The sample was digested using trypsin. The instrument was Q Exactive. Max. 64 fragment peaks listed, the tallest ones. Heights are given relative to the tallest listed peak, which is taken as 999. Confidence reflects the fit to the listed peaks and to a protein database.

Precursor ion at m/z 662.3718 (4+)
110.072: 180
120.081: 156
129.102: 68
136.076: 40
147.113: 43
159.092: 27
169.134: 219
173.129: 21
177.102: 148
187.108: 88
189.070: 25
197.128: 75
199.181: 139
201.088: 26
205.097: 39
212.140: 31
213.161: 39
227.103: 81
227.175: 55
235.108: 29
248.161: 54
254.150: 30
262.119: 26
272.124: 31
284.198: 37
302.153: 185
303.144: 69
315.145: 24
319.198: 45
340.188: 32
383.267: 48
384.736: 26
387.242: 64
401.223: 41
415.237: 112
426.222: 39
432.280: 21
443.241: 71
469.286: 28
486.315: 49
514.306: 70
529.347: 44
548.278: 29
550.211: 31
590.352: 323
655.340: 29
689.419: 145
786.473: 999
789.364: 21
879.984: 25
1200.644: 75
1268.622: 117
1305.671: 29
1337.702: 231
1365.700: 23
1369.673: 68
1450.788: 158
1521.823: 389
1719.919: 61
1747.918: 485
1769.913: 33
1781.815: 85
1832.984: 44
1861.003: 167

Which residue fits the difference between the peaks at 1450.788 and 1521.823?
Observed difference: 71.035. Matching residue: alanine (A). Residue mass: 71.037.

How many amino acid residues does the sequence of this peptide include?
24 residues long.

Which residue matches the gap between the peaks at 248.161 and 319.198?
gap=71.037; residue=alanine (A); residue mass=71.037

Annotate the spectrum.
147.113 y1 +K; 248.161 y2 +T; 319.198 y3 +A; 432.280 y4 +I; 590.352 y6 +GT; 689.419 y7 +V; 786.473 y8 +P; 443.241 b3 +KWQ; 1200.644 b10; 1337.702 b11 +H; 1450.788 b12 +I; 1521.823 b13 +A; 1747.918 b15 +PE; 1861.003 b16 +L; 129.102 y1-H2O; 384.736 y8-H2O++; 1719.919 a15; 169.134 int(PV-CO); 197.128 int(PV); 227.103 int(PE); 254.150 int(PVG); 315.145 int(WQ); 340.188 int(PEL); 110.072 immonium H; 120.081 immonium F; 159.092 immonium W

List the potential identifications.
KWQPDFITALHIAPELPVGTIATK
Confidence: 99%
Not ruled out: none found